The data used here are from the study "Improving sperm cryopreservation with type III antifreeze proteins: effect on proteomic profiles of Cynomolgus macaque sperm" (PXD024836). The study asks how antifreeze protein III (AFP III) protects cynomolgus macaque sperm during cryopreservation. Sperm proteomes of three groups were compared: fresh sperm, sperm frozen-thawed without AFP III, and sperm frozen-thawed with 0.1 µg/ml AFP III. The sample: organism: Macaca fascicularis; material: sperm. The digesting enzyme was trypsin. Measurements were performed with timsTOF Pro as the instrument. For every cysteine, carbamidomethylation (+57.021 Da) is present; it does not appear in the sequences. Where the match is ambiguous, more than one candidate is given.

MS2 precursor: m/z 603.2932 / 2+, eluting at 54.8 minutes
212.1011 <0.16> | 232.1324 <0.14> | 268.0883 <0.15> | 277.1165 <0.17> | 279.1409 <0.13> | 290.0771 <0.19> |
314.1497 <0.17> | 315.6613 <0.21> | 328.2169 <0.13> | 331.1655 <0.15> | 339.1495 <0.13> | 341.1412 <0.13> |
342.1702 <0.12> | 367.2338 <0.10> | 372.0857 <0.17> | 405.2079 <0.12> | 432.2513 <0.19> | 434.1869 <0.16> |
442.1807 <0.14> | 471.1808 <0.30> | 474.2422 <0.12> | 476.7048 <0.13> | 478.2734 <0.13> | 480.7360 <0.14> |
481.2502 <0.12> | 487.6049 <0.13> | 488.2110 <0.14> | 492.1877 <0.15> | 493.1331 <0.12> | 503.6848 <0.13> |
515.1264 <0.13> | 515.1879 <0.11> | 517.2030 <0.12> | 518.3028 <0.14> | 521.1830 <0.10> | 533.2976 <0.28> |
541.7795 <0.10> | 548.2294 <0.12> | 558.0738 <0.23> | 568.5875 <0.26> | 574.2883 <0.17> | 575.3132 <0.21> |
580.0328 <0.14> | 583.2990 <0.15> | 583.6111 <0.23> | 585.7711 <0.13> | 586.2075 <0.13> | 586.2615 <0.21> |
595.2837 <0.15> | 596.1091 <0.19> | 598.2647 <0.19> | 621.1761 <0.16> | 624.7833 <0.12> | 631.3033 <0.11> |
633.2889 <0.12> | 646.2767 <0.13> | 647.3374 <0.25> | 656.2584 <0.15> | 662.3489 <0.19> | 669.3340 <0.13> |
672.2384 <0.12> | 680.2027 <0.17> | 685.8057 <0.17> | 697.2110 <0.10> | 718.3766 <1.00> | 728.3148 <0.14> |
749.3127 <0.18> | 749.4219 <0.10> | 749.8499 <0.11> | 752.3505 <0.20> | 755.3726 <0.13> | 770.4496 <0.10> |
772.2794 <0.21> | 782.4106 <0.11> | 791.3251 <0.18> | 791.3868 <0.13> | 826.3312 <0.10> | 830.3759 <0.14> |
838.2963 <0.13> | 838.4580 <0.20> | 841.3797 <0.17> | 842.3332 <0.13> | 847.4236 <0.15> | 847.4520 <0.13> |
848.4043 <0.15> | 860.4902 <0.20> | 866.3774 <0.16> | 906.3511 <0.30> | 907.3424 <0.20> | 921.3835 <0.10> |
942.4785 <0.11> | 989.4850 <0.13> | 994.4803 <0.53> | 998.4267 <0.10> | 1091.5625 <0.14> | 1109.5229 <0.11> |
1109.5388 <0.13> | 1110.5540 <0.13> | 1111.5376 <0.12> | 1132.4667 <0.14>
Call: PNFEANTTVGR [confident, 99%]
PTMs: none | Formula: C51H80N16O18 | Theoretical neutral mass: 1204.5836 Da | Precursor mass error: -9.8 ppm | Intensity explained: 21% | Precursor neutral mass: 1204.572 Da | Residues whose order the peaks leave open: P1-N2, T8-R11
Matched peaks: 212.1011: b2, 315.6613: y6-NH3++, 432.2513: y4, 471.1808: b4-NH3, 488.2110: b4, 533.2976: y5, 647.3374: y6, 656.2584: b6-NH3, 718.3766: y7, 830.3759: y8-NH3, 847.4236: y8, 994.4803: y9